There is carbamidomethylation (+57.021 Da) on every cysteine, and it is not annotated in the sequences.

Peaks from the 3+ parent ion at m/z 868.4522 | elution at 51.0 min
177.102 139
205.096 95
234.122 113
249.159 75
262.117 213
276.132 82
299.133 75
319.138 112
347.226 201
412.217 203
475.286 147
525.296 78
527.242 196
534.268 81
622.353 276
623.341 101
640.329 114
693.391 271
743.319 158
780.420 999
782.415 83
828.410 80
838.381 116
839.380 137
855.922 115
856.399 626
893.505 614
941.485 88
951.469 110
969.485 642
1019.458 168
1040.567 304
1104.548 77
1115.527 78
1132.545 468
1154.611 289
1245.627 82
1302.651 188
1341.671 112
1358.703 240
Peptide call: IPSNIDSELYLGFNFISAFQSLK, probability 98%
Modifications: none; Formula: C122H183N27O36; Calculated monoisotopic mass: 2602.3319 Da; Mass error: +1.1 ppm; Intensity explained: 89%; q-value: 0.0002; Neutral mass: 2602.335 Da; Residues whose order the peaks leave open: I1-N4, S7-E8, S21-K23
Annotation: 780.42 is y7, 969.49 is b9, 856.40 is b8, 893.51 is y8, 1132.55 is b10, 1040.57 is y9, 1154.61 is y10, 622.35 is y5, 693.39 is y6, 1358.70 is y12, 262.12 is internal FN, 412.22 is b4, 347.23 is y3, 527.24 is internal PSNID, 1302.65 is b12, 475.29 is y4, 177.10 is internal GF-CO, 839.38 is b8-NH3, 640.33 is b6, 234.12 is internal FN-CO, 319.14 is internal GFN, 1341.67 is y12-NH3, 951.47 is b9-H2O, 205.10 is internal GF, 941.49 is a9, 276.13 is internal FQ, 1245.63 is b11, 828.41 is a8, 525.30 is b5, 1115.53 is b10-NH3, 1104.55 is a10, 299.13 is internal PSN

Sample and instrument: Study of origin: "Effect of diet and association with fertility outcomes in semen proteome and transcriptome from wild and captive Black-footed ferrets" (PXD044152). The specimen is from Mustela nigripes. Semen from wild and captive black-footed ferrets kept on different diets (wild prairie dog diet, control horsemeat diet, vitamin E supplemented diet, carcass diet) was profiled by proteomics and transcriptomics to explore links between diet, captivity and fertility. For proteomics, semen from animals of the same diet group was pooled because protein amounts were small. Conditions of this sample: material: semen (pooled by diet group); method: C18 nanoLC 60 min, Orbitrap Exploris 480, data-dependent acquisition. Enzyme used for proteolysis: trypsin.